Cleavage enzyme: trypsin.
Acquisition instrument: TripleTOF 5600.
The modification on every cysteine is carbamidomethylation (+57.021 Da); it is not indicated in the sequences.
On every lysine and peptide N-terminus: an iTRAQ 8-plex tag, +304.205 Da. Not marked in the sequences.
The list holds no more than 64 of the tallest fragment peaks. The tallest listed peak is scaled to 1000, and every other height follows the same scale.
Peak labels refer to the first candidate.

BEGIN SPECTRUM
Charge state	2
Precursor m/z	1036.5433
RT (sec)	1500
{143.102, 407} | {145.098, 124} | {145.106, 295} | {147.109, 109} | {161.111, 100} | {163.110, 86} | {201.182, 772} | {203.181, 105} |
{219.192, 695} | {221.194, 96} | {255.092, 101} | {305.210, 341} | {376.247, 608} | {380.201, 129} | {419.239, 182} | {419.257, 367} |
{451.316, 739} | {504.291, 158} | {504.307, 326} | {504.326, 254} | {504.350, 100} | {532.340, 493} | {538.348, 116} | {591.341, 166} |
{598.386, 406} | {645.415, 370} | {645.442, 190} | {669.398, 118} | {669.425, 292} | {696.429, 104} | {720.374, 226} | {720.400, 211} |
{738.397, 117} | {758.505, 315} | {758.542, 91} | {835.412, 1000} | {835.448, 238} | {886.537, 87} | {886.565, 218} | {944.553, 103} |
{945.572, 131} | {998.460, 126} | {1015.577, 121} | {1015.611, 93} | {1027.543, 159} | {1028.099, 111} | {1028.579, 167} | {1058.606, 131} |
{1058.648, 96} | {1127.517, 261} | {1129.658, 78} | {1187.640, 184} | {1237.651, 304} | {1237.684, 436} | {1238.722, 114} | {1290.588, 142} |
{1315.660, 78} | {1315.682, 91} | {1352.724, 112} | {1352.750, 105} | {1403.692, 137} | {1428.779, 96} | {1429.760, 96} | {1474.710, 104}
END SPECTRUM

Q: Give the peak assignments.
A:
* 835.412 = b5
* 451.316 = y1
* 376.247 = b1
* 1237.684 = y7
* 598.386 = y2
* 305.210 = cleaved tag
* 504.307 = b2
* 669.425 = y3
* 1127.517 = b7
* 720.374 = b4
* 591.341 = b3
* 1027.543 = p-H2O²⁺
* 1290.588 = b8
* 945.572 = y5
* 998.460 = b6
* 1352.724 = y8
* 1474.710 = b10

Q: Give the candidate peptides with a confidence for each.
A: {"AQSEN[+0.9840]YEYLAFK": "almost certain, 99%"}

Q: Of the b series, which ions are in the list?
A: b1, b2, b3, b4, b5, b6, b7, b8 and b10.